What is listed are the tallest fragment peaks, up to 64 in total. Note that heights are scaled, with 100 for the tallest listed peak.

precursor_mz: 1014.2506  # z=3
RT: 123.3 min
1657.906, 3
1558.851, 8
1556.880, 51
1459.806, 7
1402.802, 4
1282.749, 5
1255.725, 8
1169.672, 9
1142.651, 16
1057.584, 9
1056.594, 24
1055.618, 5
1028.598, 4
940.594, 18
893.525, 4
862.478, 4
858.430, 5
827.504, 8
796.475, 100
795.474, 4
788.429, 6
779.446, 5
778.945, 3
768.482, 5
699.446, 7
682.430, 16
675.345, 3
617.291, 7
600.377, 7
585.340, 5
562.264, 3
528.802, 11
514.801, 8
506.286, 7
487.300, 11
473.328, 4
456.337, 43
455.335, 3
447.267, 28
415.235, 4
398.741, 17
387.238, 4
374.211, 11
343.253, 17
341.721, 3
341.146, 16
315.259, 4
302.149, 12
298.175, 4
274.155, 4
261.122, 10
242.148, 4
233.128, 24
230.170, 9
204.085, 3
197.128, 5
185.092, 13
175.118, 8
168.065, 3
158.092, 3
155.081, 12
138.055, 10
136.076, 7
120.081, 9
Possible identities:
  [TMT6plex]-IIPENPYILTTPGFLSDIQVIIQAR	confident, 99%
Chemical formula: C139[13C]4H231N32[15N]O39
Precursor error: +2.9 ppm
Matched intensity: 75%
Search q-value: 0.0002
Residues whose order the peaks leave open: P3-E4, Q23-A24
Explained peaks: [(796.48, "b5"), (1556.88, "y14"), (456.34, "b2"), (233.13, "int PY-CO"), (1056.59, "b7"), (940.59, "y8"), (343.25, "b1"), (682.43, "b4"), (1142.65, "y10"), (341.15, "int PEN"), (155.08, "int PG"), (302.15, "int PGF"), (487.30, "y4"), (374.21, "y3"), (261.12, "int PY"), (1169.67, "b8"), (230.17, "intact tag"), (120.08, "F immonium"), (175.12, "y1"), (1255.73, "y11"), (827.50, "y7"), (699.45, "y6"), (617.29, "int PGFLSD"), (600.38, "y5"), (136.08, "Y immonium"), (1459.81, "y13"), (779.45, "b5-NH3"), (768.48, "a5"), (1055.62, "y9"), (1282.75, "b9"), (242.15, "int IQ"), (415.24, "int PGFL"), (315.26, "a1"), (893.53, "b6"), (1402.80, "y12"), (1028.60, "a7"), (1657.91, "y15"), (158.09, "y1-NH3"), (341.72, "y6-NH3++"), (778.95, "y14++")]

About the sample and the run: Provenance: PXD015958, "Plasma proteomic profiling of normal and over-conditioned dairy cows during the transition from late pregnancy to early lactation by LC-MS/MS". Material from Bos taurus was analysed. The sample: strain: Holstein; material: blood plasma. Digestion enzyme: trypsin. Acquisition instrument: Q Exactive Plus.